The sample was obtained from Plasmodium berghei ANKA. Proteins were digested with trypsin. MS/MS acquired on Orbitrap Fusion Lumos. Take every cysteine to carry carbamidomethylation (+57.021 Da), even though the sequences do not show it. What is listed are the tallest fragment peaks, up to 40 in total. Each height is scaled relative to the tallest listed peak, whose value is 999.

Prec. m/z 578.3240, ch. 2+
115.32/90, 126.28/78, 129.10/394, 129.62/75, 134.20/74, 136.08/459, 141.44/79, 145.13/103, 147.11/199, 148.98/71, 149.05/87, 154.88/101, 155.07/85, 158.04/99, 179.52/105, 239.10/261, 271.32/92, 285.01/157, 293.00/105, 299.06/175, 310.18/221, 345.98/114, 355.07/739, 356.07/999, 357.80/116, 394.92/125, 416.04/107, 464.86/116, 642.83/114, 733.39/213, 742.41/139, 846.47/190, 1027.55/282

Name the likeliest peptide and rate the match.
KDGIGVYIYK
Confidence in the match: 0.99

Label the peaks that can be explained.
immonium Y at 136.08, y1-H2O at 129.10, y9 at 1027.55, y2 at 310.18, b7 at 733.39, y1 at 147.11, b8 at 846.47, y6 at 742.41

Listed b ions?
b7 and b8.

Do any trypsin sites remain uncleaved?
Missed after K1; count 1.

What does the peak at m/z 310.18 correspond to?
The ion at m/z 310.18 is y2, corresponding to the last 2 residues (YK), charge 1+.